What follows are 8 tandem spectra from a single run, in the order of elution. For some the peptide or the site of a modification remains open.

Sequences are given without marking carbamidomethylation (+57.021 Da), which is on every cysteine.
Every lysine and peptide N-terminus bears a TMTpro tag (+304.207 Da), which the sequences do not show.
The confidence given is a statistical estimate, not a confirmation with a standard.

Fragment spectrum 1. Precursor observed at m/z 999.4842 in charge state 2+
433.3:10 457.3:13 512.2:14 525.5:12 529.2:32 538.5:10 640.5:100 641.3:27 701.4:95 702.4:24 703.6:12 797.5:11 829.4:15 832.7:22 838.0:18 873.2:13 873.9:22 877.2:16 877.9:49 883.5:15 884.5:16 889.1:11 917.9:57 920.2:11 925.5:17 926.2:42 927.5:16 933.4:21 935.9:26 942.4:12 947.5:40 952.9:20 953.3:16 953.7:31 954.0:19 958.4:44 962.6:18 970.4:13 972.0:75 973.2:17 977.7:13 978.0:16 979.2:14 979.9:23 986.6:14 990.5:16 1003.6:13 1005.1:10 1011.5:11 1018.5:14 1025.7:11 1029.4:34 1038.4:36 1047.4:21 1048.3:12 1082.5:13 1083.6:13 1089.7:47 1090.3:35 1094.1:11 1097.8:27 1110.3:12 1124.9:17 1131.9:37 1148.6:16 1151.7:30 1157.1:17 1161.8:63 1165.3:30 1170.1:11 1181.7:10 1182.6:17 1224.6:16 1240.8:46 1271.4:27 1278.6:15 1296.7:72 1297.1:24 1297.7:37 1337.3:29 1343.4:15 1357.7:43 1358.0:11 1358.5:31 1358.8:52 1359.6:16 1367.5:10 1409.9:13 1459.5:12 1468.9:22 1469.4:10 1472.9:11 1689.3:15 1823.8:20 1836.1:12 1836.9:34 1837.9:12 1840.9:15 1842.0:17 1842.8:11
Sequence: GYDGWQAVDATPQER isolated at M+1 [90%]
Modifications: only the fixed ones
Calculated mass: 1995.9611 Da
Share of listed intensity explained: 20%
Backbone bonds with an ion: 8 of 14
Stretches of unproven order: G1-Y2, G4-W5, A10-T11, P12-R15
Interpreted peaks:
640.5: b3
701.4: y6
1296.7: b9
1357.7: y12
529.2: y4
641.3: b3 13C
702.4: y6 13C
1278.6: b9-H2O
883.5: b5
986.6: y9
1082.5: b7
1472.9: y13
1011.5: b6
1181.7: b8

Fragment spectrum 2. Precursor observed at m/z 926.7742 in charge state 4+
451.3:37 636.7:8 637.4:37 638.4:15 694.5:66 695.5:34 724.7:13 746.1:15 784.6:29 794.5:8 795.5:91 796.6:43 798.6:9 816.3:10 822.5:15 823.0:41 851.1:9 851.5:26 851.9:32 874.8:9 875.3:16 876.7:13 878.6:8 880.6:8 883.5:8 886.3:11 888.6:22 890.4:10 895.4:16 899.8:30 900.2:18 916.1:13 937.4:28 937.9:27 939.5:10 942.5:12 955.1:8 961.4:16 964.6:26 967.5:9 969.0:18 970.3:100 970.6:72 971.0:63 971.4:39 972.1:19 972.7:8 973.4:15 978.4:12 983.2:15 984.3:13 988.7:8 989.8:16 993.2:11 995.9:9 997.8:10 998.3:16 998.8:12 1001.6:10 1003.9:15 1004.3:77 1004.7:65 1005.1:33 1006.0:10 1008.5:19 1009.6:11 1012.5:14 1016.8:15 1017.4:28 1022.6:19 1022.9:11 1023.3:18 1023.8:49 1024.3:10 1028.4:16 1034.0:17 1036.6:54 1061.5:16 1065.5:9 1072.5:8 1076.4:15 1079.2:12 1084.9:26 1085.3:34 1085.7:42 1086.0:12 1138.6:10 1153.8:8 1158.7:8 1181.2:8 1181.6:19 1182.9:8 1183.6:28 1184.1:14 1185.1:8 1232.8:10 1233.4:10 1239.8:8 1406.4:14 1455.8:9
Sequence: KTPVKEPNSENVDISSGGGVTGWK isolated at M+1 [85%]
Modifications: only the fixed ones
Calculated mass: 3702.0735 Da
Share of listed intensity explained: 28%
Backbone bonds with an ion: 8 of 23
Stretches of unproven order: K1-E6, P7-I14, G18-V20
Interpreted peaks:
970.3: b20³⁺
795.5: y4
1004.3: b21³⁺
694.5: y3
796.6: y4 13C
451.3: y1
637.4: y2
695.5: y3 13C
1085.3: b23³⁺
1008.5: y7
638.4: y2 13C
1009.6: y7 13C
1232.8: b14²⁺
1065.5: y8
798.6: b6²⁺
1239.8: y10

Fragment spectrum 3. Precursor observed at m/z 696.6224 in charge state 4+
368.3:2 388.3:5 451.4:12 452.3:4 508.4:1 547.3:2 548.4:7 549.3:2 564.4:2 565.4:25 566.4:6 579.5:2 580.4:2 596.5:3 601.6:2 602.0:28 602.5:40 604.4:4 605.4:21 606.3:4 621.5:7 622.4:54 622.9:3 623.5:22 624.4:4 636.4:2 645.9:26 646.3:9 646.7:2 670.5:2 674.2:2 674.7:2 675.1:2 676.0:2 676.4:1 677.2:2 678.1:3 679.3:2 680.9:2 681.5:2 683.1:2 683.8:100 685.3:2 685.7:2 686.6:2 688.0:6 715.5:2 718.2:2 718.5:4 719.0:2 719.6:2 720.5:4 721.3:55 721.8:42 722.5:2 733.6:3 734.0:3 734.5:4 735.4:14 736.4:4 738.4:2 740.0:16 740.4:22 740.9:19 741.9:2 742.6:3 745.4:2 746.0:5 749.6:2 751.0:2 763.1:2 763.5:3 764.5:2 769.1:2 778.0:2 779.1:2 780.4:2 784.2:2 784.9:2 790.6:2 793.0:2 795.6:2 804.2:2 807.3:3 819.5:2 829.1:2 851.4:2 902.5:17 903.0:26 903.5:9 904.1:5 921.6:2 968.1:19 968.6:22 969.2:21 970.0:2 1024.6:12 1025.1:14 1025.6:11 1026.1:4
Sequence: QTWTVQNNGHSVM[Oxidation]MLLGNK isolated at M+1 [55%]; QTWTVQNN[Deamidated]GHSVM[Oxidation]MLLGNK [20%]; QTWTVQNNGHSVMM[Oxidation]LLGNK isolated at M+1 [15%]
Interpreted peaks for the leading candidate:
622.4: y3
565.4: y2
605.4: y3-NH3
968.1: b14²⁺
902.5: b13²⁺ or b5-H2O
735.4: y4
451.4: y1
1024.6: b15²⁺
566.4: y2 13C
606.3: y3-NH3 13C
720.5: b3
452.3: y1 13C
736.4: y4 13C
829.1: b12²⁺

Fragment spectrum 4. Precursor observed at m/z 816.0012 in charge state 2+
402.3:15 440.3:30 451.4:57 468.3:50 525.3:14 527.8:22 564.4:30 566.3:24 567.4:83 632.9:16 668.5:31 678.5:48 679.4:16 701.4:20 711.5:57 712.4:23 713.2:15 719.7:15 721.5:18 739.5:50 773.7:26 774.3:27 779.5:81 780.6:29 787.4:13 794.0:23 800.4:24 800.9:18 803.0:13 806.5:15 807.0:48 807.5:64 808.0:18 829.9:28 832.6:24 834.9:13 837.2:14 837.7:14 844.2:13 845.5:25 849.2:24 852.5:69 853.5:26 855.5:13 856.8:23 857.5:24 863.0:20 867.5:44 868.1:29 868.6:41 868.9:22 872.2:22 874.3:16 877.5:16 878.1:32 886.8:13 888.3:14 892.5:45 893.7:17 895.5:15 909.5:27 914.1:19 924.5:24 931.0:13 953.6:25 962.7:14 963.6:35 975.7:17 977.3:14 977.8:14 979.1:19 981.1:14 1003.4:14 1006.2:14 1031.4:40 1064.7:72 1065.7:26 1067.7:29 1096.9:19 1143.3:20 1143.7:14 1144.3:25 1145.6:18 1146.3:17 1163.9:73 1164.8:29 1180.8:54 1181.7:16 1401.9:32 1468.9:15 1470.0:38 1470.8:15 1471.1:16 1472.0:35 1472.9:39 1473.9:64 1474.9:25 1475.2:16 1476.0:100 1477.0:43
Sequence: YVTAITNLK [99%]
Modifications: only the fixed ones
Calculated mass: 1629.9951 Da
Share of listed intensity explained: 38%
Backbone bonds with an ion: 8 of 8
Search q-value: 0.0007
Stretches of unproven order: none
Interpreted peaks:
567.4: b2
779.5: y4
1163.9: y8
1064.7: y7
852.5: b5
451.4: y1
1180.8: b8
739.5: b4
468.3: b1
807.0: precursor-H2O²⁺
678.5: y3
892.5: y5
963.6: y6
668.5: b3
440.3: a1
564.4: y2
1067.7: b7
780.6: y4 13C
1164.8: y8 13C
1065.7: y7 13C
853.5: b5 13C
953.6: b6
721.5: b4-H2O
893.7: y5 13C
1181.7: b8 13C
679.4: y3 13C

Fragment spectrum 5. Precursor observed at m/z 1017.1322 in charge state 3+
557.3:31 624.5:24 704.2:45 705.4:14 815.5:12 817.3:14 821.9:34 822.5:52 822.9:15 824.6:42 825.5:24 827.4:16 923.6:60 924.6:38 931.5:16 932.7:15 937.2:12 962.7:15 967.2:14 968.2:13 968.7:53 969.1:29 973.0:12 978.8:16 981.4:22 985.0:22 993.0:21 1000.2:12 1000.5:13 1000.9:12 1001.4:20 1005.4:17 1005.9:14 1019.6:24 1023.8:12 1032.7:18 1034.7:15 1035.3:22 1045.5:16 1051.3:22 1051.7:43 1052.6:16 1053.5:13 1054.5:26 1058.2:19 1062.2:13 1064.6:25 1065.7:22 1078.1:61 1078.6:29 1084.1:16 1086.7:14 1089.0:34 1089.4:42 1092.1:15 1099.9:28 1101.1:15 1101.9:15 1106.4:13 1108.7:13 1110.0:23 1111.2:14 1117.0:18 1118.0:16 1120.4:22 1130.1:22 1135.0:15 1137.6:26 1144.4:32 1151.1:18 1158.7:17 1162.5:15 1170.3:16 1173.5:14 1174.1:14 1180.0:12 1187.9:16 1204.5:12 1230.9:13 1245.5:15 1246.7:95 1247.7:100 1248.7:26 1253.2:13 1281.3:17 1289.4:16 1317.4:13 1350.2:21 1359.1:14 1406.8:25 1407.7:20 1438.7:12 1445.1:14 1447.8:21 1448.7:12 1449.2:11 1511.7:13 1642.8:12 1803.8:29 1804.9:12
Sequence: LQFMVQGCENMCPSMN[Deamidated]LFSHGTR [75%]; LQFMVQGCEN[Deamidated]MCPSMNLFSHGTR [5%]
Interpreted peaks for the leading candidate:
923.6: b5
704.2: y6 or y12²⁺
1051.7: b6
824.6: b4
924.6: b5 13C
821.9: b11²⁺
557.3: y5
624.5: y11²⁺
825.5: b4 13C
1117.0: b16²⁺
1052.6: b6 13C
1045.5: y9-H2O
817.3: y7
1359.1: b20²⁺
1511.7: b10
1108.7: b7
1642.8: b11
1000.2: y17²⁺

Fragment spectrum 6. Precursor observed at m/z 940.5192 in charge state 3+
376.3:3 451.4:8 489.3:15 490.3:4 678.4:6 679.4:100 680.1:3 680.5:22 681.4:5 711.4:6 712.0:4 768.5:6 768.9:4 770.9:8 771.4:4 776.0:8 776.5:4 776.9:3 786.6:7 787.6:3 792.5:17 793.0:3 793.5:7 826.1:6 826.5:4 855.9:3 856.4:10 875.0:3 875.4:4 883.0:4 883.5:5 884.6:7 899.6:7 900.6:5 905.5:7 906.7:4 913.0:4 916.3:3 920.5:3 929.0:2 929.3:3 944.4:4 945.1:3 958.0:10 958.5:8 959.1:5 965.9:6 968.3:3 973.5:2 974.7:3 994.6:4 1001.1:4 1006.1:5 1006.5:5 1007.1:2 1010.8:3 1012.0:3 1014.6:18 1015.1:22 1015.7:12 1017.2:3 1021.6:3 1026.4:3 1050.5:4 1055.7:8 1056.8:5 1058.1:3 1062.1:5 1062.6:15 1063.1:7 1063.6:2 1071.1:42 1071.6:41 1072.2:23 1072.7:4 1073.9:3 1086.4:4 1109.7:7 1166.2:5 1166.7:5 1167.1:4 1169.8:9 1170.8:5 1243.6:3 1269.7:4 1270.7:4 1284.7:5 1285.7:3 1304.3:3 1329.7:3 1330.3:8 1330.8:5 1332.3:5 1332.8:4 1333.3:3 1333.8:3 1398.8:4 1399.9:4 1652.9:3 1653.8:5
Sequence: AIPSIIGVNN[Deamidated]HECGFLLPMK [70%]; AIPSIIGVN[Deamidated]NHECGFLLPMK [30%]
Source protein: Carboxylic ester hydrolase (CES5A, F7AIM4)
Interpreted peaks for the leading candidate:
679.4: y3
1071.1: b17²⁺
1014.6: b16²⁺
792.5: y4
489.3: b2
856.4: b13²⁺
958.0: b15²⁺
1169.8: b9
1055.7: b8
776.0: b12²⁺
451.4: y1
786.6: b5
1109.7: y7
905.5: y5
899.6: b6
884.6: b14²⁺
826.1: y11²⁺
1166.2: y18²⁺
1170.8: b9 13C
1284.7: b10
900.6: b6 13C
1056.8: b8 13C
1398.8: y9
883.0: y12²⁺
1269.7: y8
1270.7: y8 13C
1399.9: y9 13C
490.3: b2 13C
906.7: y5 13C
1285.7: b10 13C
376.3: b1
787.6: b5 13C

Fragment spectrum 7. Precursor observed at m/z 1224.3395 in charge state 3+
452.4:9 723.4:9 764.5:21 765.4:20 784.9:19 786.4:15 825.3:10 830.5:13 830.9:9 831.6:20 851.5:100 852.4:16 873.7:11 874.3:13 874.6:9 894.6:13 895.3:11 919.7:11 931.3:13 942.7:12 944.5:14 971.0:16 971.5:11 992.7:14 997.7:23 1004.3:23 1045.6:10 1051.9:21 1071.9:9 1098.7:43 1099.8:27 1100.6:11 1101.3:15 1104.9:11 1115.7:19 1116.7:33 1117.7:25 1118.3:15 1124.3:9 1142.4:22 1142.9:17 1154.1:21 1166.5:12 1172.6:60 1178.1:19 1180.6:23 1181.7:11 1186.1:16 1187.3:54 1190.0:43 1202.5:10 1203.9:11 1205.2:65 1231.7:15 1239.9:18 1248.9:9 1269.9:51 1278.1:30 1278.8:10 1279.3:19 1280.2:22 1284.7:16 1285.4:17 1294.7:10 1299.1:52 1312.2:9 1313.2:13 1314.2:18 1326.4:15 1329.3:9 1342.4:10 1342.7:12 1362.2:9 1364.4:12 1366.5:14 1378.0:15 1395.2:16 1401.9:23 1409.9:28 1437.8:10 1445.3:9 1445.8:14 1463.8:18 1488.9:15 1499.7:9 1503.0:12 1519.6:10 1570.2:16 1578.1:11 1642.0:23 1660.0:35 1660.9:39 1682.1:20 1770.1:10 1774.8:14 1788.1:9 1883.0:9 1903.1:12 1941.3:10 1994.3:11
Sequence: VTVLGVATAPQQVLSN[Deamidated]GAPVSNFTYSPDTK [75%]; VTVLGVATAPQ[Deamidated]QVLSNGAPVSNFTYSPDTK [10%]
Interpreted peaks for the leading candidate:
851.5: y5
1205.2: b22²⁺
1269.9: b23-H2O²⁺
1098.7: b9-H2O or y7-NH3
1660.9: y12 13C
1660.0: y12
1116.7: b9
1278.1: y21²⁺
1117.7: b9 13C
997.7: b18-H2O²⁺ or y6-NH3
1401.9: b25-H2O²⁺
1051.9: y17²⁺
764.5: y4
1682.1: b14
1115.7: y7
1463.8: y10
971.0: b17²⁺
852.4: y5 13C
944.5: b7
830.5: y12²⁺
894.6: y14²⁺
1903.1: y15
1503.0: b27²⁺
1364.4: y23²⁺
942.7: b16²⁺
1104.9: b20²⁺
873.7: b6
1941.3: b17
1045.6: b8
1329.3: b24²⁺
1788.1: y14

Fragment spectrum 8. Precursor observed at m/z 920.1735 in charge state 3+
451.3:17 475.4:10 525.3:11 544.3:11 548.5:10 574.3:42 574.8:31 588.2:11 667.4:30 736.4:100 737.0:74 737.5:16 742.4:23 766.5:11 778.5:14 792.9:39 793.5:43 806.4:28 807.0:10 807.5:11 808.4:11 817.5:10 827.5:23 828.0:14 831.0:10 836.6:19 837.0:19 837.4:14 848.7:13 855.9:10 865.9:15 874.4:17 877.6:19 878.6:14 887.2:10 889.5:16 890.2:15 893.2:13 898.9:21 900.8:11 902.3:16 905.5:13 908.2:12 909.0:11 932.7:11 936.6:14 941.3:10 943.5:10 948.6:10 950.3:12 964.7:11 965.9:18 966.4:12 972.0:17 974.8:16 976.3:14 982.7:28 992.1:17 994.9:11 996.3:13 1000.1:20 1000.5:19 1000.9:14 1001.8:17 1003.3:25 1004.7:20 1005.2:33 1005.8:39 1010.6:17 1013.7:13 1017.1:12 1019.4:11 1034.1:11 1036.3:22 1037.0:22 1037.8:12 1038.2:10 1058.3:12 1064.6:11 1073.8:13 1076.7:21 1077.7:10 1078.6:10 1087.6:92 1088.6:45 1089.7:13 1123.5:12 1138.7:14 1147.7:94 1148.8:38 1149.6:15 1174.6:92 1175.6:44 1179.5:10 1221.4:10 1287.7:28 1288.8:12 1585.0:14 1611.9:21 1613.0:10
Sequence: IFGVGVAQAPQVLSPTFGAQDPVR [90%]
Modifications: only the fixed ones
Calculated mass: 2757.5138 Da
Share of listed intensity explained: 40%
Backbone bonds with an ion: 10 of 23
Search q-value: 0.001
Source protein: Secernin-2 (SCRN2, F6VNV1)
Stretches of unproven order: I1-G5, P10-V12, P15-T16, G18-R24
Interpreted peaks:
736.4: b12²⁺
1147.7: b9
1087.6: y10
1174.6: y11
1088.6: y10 13C
1175.6: y11 13C
792.9: b13²⁺
1148.8: b9 13C
667.4: y6-H2O
1287.7: y12
806.4: y15²⁺
742.4: y7
1076.7: b8
1611.9: y15
836.6: b14²⁺
877.6: b6
889.5: y8
778.5: b5
1585.0: b13
1288.8: y12 13C
544.3: y10²⁺
1613.0: y15 13C
1077.7: b8 13C
948.6: b7

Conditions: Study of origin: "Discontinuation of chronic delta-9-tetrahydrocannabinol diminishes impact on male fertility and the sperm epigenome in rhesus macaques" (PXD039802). The sample originates from Macaca mulatta. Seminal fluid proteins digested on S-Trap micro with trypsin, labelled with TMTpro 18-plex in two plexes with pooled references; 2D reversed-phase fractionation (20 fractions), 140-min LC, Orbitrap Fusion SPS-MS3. Digestion of the proteins employed trypsin. For these measurements the instrument was Orbitrap Fusion. Fragment masses are of low resolution, good to about 0.5 m/z.